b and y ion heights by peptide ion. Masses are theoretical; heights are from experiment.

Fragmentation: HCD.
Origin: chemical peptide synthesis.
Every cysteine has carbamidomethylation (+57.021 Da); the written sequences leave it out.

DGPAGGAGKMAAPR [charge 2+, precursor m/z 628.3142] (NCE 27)
175.119 1 y1
270.108 13 b3
272.172 9 y2
341.146 5 b4
343.209 5 y3
398.167 6 b5
414.246 6 y4
429.734 3 y9^2
455.188 3 b6
458.245 13 y10^2
493.764 1 y11^2
526.226 6 b7
542.290 42 y12^2
545.286 10 y5
570.801 100 y13^2
583.247 1 b8
673.381 4 y6
711.342 2 b9
730.403 19 y7
801.440 8 y8
842.383 2 b10
858.461 16 y9
913.420 3 b11
915.483 30 y10
984.457 5 b12
986.520 8 y11

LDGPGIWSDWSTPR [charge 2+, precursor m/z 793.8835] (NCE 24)
175.119 1 y1
229.118 3 b2
272.172 18 y2
286.140 3 b3
373.219 9 y3
383.193 1 b4
440.214 16 b5
460.251 10 y4
517.738 1 y8^2
553.298 34 b6
574.280 1 y9^2
646.331 15 y5
651.317 48 y11^2
679.828 70 y12^2
737.341 6 y13^2
739.377 11 b7
761.358 11 y6
826.409 2 b8
848.390 42 y7
941.436 3 b9
1034.469 100 y8
1127.516 2 b10
1147.553 6 y9
1204.575 5 y10
1214.548 1 b11
1301.627 2 y11
1315.595 2 b12
1358.649 2 y12
1473.676 1 y13

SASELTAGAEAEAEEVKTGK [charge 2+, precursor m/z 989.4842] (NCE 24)
147.113 3 y1
204.134 18 y2
305.182 28 y3
375.151 22 b4
433.277 37 y4
488.235 19 b5
532.345 15 y5
589.283 17 b6
660.320 23 b7
661.388 11 y6
717.341 13 b8
745.870 23 y15^2
788.378 21 b9
790.430 9 y7
802.412 15 y16^2
861.468 22 y8
866.934 6 y17^2
910.450 27 y18^2
917.421 15 b10
1061.547 29 y10
1117.501 9 b12
1190.590 46 y11
1261.627 29 y12
1317.580 8 b14
1318.649 100 y13
1389.686 59 y14
1490.733 60 y15
1545.692 6 b16
1603.817 6 y16
1673.786 6 b17

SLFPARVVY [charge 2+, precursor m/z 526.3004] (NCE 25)
182.081 7 y1
201.123 33 b2
281.150 2 y2
336.695 1 b6^2
348.192 13 b3
352.708 25 y6^2
386.229 1 b7^2
426.242 50 y7^2
435.763 1 b8^2
445.245 1 b4
536.319 1 y4
607.356 5 y5
672.383 1 b6
704.409 100 y6
771.451 4 b7
851.477 32 y7
870.520 6 b8

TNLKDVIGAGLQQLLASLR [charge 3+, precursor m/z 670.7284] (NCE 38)
175.119 58 y1
216.098 35 b2
288.203 14 y2
329.182 13 b3
375.235 28 y3
446.272 62 y4
457.277 5 b4
485.272 4 b10^2
559.356 100 y5
572.304 17 b5
671.372 49 b6
672.440 71 y6
784.456 19 b7
800.499 86 y7
841.478 14 b8
912.515 21 b9
928.557 57 y8
969.536 39 b10
1082.620 7 b11
1098.663 12 y10

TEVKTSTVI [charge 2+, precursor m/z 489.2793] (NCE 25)
132.102 100 y1
231.098 44 b2
231.170 20 y2
330.166 5 b3
374.198 19 b7^2
423.732 13 b8^2
646.341 6 b6
648.393 16 y6
747.388 59 b7
846.457 78 b8
876.504 6 y8

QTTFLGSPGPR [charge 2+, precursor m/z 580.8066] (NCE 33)
175.119 8 y1
230.114 15 b2
331.161 3 b3
426.246 35 y4
478.230 2 b4
513.278 12 y5
570.299 100 y6
683.383 45 y7
830.452 26 y8
832.420 2 b8
931.500 47 y9
1032.547 7 y10

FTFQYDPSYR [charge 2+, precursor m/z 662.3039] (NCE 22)
175.119 3 y1
249.123 35 b2
338.182 1 y2
396.192 4 b3
425.214 2 y3
464.712 7 y7^2
522.267 70 y4
524.250 24 b4
538.246 71 y8^2
588.770 10 y9^2
637.294 46 y5
687.314 12 b5
800.357 100 y6
802.341 18 b6
928.416 52 y7
1075.484 49 y8
1149.489 1 b9
1176.532 6 y9

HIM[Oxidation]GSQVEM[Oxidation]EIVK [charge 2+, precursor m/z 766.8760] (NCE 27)
147.113 20 y1
246.181 21 y2
251.150 100 b2
359.265 12 y3
398.186 5 b3
488.308 3 y4
523.226 5 b9^2
587.747 46 b10^2
644.289 6 b11^2
670.298 4 b6
698.347 23 y12^2
769.366 16 b7
898.409 19 b8
1135.566 22 y10
1174.487 21 b10
1282.602 61 y11
1287.571 20 b11
1386.639 6 b12